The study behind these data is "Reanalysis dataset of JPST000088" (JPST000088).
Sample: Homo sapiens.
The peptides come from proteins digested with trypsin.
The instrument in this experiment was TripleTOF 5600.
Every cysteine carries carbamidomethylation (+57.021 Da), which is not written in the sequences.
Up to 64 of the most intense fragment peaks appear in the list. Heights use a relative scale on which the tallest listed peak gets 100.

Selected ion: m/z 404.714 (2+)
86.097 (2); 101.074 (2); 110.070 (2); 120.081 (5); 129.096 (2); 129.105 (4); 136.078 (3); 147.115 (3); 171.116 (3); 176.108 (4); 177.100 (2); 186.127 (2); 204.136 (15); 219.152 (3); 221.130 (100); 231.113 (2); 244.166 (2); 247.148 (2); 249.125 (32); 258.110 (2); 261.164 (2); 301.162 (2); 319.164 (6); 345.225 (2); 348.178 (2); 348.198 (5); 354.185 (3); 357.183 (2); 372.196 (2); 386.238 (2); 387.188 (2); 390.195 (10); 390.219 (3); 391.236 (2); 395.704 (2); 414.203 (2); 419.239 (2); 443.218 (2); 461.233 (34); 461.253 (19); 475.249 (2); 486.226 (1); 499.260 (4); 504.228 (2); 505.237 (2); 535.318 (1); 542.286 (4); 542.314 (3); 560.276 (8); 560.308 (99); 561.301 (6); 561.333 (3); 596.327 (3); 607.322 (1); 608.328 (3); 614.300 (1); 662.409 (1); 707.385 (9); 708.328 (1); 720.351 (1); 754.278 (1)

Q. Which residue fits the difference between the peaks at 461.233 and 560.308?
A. It works out to 99.075, which fits valine (V) (residue mass 99.068).

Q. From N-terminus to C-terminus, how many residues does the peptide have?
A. Residues: 8.

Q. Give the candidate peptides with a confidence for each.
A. TFVAADGK, secure

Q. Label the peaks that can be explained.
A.
* 120.081 = imm. F
* 129.105 = y1-H2O
* 147.115 = y1
* 171.116 = int. VA
* 186.127 = y2-H2O
* 204.136 = y2
* 219.152 = int. FV-CO
* 221.130 = a2
* 231.113 = b2-H2O
* 247.148 = int. FV
* 249.125 = b2
* 258.110 = int. AAD
* 319.164 = y3
* 348.198 = b3
* 354.185 = y7++
* 357.183 = int. VAAD
* 372.196 = y4-H2O
* 390.195 = y4
* 391.236 = a4
* 395.704 = parent-H2O++
* 419.239 = b4
* 443.218 = y5-H2O
* 461.233 = y5
* 542.286 = y6-H2O
* 560.308 = y6
* 707.385 = y7